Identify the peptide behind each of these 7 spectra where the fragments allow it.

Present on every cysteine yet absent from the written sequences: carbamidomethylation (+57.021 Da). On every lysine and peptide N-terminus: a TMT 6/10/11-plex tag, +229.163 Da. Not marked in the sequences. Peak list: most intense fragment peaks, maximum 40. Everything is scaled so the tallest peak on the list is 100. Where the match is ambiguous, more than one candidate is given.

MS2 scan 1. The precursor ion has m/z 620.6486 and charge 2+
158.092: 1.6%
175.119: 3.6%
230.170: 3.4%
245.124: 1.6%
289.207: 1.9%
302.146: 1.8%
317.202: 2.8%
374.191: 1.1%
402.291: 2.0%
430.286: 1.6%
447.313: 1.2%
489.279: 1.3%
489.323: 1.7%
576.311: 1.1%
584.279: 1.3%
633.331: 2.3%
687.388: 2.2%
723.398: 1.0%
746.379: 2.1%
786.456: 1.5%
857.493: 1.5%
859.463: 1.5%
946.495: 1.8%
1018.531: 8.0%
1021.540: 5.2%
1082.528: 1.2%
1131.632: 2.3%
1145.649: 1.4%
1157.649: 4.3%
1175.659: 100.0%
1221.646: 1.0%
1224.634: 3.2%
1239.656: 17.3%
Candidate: not identified
Precursor neutral mass: 1239.283 Da

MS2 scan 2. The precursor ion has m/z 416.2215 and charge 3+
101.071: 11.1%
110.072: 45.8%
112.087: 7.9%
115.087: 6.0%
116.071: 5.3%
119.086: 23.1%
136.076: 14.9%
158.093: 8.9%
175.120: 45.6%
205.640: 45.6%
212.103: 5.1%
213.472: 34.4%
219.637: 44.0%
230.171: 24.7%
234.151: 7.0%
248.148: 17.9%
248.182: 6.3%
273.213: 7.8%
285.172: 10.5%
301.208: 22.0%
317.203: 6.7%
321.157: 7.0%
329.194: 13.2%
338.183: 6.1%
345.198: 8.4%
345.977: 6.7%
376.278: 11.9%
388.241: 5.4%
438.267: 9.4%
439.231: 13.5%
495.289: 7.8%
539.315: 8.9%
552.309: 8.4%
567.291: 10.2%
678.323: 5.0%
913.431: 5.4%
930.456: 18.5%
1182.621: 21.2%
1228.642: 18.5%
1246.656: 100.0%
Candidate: AHGGQQTYR 99%
Cleavages seen: 8 of 8
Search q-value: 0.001
Precursor neutral mass: 1245.643 Da
Peak identities:
101.071: 11.1% = Q immonium
110.072: 45.8% = H immonium
112.087: 7.9% = R-NH3 immonium
115.087: 6.0% = none
116.071: 5.3% = none
119.086: 23.1% = none
136.076: 14.9% = Y immonium
158.093: 8.9% = y1-NH3
175.120: 45.6% = y1
205.640: 45.6% = none
212.103: 5.1% = none
213.472: 34.4% = none
219.637: 44.0% = b2++
230.171: 24.7% = whole tag
234.151: 7.0% = none
248.148: 17.9% = b3++
248.182: 6.3% = none
273.213: 7.8% = a1
285.172: 10.5% = none
301.208: 22.0% = b1
317.203: 6.7% = none
321.157: 7.0% = y2-NH3
329.194: 13.2% = none
338.183: 6.1% = y2
345.198: 8.4% = none
345.977: 6.7% = none
376.278: 11.9% = none
388.241: 5.4% = none
438.267: 9.4% = b2
439.231: 13.5% = y3
495.289: 7.8% = b3
539.315: 8.9% = none
552.309: 8.4% = b4
567.291: 10.2% = y4
678.323: 5.0% = y5-NH3
913.431: 5.4% = none
930.456: 18.5% = none
1182.621: 21.2% = none
1228.642: 18.5% = none
1246.656: 100.0% = precursor

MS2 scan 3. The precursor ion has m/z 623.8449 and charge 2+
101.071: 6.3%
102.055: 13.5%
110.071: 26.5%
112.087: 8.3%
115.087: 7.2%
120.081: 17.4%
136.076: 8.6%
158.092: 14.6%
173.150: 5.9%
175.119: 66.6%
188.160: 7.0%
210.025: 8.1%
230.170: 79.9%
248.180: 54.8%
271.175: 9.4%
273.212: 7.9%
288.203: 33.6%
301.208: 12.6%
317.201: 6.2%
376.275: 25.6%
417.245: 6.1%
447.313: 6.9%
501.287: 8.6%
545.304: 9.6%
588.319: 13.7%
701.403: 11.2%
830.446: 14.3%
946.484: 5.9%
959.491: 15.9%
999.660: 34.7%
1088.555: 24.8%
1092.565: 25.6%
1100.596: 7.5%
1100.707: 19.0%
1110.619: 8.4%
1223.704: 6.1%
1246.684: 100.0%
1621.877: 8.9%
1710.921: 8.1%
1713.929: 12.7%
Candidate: AAESLEELR 98%
Cleavages seen: 7 of 8
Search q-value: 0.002
Precursor neutral mass: 1245.675 Da
Peak identities:
101.071: 6.3% = none
102.055: 13.5% = E immonium
110.071: 26.5% = none
112.087: 8.3% = R-NH3 immonium
115.087: 7.2% = none
120.081: 17.4% = none
136.076: 8.6% = none
158.092: 14.6% = y1-NH3
173.150: 5.9% = none
175.119: 66.6% = y1
188.160: 7.0% = none
210.025: 8.1% = none
230.170: 79.9% = whole tag
248.180: 54.8% = none
271.175: 9.4% = y2-NH3
273.212: 7.9% = a1
288.203: 33.6% = y2
301.208: 12.6% = b1
317.201: 6.2% = none
376.275: 25.6% = none
417.245: 6.1% = y3
447.313: 6.9% = none
501.287: 8.6% = b3
545.304: 9.6% = none
588.319: 13.7% = b4
701.403: 11.2% = b5
830.446: 14.3% = b6
946.484: 5.9% = y8
959.491: 15.9% = b7
999.660: 34.7% = none
1088.555: 24.8% = none
1092.565: 25.6% = none
1100.596: 7.5% = none
1100.707: 19.0% = none
1110.619: 8.4% = none
1223.704: 6.1% = none
1246.684: 100.0% = precursor
1621.877: 8.9% = none
1710.921: 8.1% = none
1713.929: 12.7% = none

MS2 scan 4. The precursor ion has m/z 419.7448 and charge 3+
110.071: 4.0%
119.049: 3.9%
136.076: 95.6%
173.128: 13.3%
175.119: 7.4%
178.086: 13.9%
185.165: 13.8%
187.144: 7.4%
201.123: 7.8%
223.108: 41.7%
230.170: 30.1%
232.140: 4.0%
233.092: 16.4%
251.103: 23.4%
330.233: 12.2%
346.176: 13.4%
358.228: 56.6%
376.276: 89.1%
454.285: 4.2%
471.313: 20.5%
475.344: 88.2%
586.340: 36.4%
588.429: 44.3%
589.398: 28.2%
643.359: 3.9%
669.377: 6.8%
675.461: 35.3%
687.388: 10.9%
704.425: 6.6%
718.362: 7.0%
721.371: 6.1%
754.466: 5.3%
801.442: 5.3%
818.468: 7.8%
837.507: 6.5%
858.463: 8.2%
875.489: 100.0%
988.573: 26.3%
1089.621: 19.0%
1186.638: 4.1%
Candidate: none found
Precursor neutral mass: 1256.213 Da

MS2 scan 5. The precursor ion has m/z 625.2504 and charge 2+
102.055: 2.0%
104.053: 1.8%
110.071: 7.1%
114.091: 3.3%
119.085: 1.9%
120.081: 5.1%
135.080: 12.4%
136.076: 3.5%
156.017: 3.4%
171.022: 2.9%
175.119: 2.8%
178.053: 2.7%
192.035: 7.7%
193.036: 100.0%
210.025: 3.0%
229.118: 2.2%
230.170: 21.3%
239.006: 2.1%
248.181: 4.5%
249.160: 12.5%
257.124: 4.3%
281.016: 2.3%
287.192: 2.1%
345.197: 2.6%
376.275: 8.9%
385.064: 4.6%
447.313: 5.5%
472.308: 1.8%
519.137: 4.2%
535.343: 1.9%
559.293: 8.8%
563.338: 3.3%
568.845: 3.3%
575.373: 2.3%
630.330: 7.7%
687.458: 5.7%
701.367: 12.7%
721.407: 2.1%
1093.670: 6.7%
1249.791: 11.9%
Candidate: not identified
Precursor neutral mass: 1248.486 Da

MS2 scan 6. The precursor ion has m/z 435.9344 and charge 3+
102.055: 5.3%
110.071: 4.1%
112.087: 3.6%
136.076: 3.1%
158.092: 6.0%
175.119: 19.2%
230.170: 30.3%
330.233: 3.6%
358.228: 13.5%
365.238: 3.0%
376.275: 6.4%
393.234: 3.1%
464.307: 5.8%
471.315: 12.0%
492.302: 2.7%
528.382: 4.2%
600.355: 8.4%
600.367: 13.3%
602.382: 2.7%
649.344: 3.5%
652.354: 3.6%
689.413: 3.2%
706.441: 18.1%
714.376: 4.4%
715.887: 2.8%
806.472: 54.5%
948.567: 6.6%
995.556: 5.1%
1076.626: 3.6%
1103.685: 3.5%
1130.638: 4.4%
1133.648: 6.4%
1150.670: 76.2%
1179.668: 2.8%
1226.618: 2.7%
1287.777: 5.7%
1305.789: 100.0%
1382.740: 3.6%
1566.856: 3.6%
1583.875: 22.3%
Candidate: QLESSKR 65%
Precursor neutral mass: 1304.781 Da
Peak identities:
102.055: 5.3% = E immonium
110.071: 4.1% = none
112.087: 3.6% = R-NH3 immonium
136.076: 3.1% = none
158.092: 6.0% = y1-NH3
175.119: 19.2% = y1
230.170: 30.3% = whole tag
330.233: 3.6% = a1
358.228: 13.5% = b1
365.238: 3.0% = none
376.275: 6.4% = none
393.234: 3.1% = none
464.307: 5.8% = none
471.315: 12.0% = b2
492.302: 2.7% = none
528.382: 4.2% = none
600.355: 8.4% = b3
600.367: 13.3% = none
602.382: 2.7% = y3-NH3
649.344: 3.5% = none
652.354: 3.6% = none
689.413: 3.2% = y4-NH3
706.441: 18.1% = y4
714.376: 4.4% = none
715.887: 2.8% = none
806.472: 54.5% = none
948.567: 6.6% = y6
995.556: 5.1% = none
1076.626: 3.6% = none
1103.685: 3.5% = none
1130.638: 4.4% = none
1133.648: 6.4% = none
1150.670: 76.2% = none
1179.668: 2.8% = none
1226.618: 2.7% = none
1287.777: 5.7% = none
1305.789: 100.0% = precursor
1382.740: 3.6% = none
1566.856: 3.6% = none
1583.875: 22.3% = none

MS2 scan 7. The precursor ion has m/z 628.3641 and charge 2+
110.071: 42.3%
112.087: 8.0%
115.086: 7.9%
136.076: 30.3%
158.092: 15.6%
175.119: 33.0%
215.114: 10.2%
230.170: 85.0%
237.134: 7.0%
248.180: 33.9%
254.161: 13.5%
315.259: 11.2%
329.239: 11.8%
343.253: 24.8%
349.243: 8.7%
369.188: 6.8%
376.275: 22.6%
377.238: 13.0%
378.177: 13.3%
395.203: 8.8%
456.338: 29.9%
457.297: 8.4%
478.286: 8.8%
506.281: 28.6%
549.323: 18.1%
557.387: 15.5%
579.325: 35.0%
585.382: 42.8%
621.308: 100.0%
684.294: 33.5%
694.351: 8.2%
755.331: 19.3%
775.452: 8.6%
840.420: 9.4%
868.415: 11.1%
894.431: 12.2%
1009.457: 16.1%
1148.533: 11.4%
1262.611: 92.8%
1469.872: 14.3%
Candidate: unidentified
Precursor neutral mass: 1254.714 Da

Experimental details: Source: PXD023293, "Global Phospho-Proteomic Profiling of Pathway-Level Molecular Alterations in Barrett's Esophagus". Sampled organism(s): Homo sapiens. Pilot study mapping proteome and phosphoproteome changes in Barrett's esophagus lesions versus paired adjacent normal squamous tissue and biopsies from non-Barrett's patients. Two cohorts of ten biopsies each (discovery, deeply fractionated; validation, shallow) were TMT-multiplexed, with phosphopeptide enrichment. The proteins had been digested by trypsin. The experiment used Q Exactive HF-X as its mass spectrometer. Peaks come from MaxQuant's processed lists, in which most multiply charged fragments are given as 1+.